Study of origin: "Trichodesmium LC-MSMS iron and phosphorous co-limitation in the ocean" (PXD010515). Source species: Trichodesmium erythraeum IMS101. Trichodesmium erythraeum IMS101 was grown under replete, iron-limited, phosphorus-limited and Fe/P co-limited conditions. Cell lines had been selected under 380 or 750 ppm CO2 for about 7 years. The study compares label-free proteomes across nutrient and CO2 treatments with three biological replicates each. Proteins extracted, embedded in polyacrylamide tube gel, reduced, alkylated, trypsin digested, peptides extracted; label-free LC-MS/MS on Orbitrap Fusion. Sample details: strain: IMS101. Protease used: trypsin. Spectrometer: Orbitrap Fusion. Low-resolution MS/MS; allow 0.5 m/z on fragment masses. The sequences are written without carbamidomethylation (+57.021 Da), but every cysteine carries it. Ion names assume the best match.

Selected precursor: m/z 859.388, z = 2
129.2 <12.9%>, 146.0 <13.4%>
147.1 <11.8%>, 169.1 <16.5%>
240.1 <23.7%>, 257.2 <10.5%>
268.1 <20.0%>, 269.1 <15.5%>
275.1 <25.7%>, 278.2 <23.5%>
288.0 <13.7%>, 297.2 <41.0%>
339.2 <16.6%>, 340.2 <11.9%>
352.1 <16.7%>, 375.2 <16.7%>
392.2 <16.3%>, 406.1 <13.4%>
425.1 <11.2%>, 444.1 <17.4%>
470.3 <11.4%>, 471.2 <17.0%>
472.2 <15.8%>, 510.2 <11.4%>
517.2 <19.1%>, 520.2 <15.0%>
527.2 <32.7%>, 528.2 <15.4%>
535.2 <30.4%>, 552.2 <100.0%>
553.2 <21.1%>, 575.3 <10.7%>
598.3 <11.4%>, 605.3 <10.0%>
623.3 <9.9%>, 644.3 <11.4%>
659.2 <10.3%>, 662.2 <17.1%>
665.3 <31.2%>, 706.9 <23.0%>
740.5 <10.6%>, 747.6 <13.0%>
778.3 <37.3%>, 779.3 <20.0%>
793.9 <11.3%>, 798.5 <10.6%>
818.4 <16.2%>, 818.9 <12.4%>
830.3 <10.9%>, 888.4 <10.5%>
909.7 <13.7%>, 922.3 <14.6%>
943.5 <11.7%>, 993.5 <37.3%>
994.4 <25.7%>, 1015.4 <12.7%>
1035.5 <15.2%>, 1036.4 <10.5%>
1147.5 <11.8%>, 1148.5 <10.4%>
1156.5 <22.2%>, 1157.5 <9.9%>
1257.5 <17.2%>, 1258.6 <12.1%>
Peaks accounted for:
m/z 147.1: y1+ +K
m/z 278.2: y2+ +M
m/z 392.2: y3+ +N
m/z 552.2: y4+ +C
m/z 665.3: y5+ +I
m/z 778.3: y6+ +L
m/z 993.5: y8+ +SQ
m/z 1156.5: y9+ +Y
m/z 1257.5: y10+ +T
m/z 257.2: b2+ +QQ
m/z 375.2: y3-NH3+
m/z 535.2: y4-NH3+
m/z 240.1: b2-NH3+
m/z 297.2: b3-NH3+
m/z 444.1: b4-NH3+
m/z 922.3: b8-H2O+
m/z 1035.5: b9-H2O+
m/z 553.2: y4+ isotope
m/z 779.3: y6+ isotope
m/z 994.4: y8+ isotope
m/z 1157.5: y9+ isotope
m/z 1258.6: y10+ isotope
Ranked matches: {"QQGM(ox)TYSQLICNMK": 0.99}
Modifications: oxidation on M4
Matched intensity: 48%
Cleavages seen: 10 of 13
Observed mass: 1716.761 Da